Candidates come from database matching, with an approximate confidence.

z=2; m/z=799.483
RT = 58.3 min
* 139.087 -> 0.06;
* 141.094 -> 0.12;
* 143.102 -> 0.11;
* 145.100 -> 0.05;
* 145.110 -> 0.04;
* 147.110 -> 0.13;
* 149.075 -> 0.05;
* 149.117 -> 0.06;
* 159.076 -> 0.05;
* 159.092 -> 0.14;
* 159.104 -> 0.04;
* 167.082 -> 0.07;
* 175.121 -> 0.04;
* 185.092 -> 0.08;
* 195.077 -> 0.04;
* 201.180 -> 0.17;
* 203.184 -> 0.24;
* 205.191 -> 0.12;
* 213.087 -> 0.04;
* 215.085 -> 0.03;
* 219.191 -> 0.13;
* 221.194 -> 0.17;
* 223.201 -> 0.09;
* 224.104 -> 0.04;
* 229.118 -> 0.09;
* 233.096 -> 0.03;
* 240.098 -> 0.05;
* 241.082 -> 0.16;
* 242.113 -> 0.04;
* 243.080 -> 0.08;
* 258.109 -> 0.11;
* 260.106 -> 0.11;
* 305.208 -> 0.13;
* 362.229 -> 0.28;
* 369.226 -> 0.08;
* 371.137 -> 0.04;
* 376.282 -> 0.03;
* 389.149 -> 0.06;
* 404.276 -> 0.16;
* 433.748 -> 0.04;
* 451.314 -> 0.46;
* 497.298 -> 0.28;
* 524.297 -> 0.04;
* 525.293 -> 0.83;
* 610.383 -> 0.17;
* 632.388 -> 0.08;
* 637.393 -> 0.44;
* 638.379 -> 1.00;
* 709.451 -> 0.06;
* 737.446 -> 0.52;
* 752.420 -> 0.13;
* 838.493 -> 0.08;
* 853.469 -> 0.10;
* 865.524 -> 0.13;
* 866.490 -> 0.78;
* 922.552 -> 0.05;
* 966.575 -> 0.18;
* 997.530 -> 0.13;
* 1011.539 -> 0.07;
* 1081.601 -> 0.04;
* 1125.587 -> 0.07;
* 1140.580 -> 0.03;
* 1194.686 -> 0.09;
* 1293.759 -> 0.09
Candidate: (itraq8)-VLDTPGPVLNLR
ID confidence: 55%
Next best: none in contention
Identified fragments:
mz,ion
175.12,y1
376.28,a1
404.28,b1
632.39,b3
865.52,y8
966.58,y9
1081.60,y10
1194.69,y11
1293.76,b10-NH3

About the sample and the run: Taxon: Sus scrofa domesticus. Experimental condition: run type: fraction series; strain: Duroc x Landrace x Large White crossbred; material: longissimus dorsi skeletal muscle; multiplexed diets: control (1.31% lysine), lysine deficiency (0.83% lysine), lysine rescue, pooled reference; fraction: 8. Protein cleavage by trypsin. The instrument in this experiment was Orbitrap Fusion; ions were fragmented by HCD.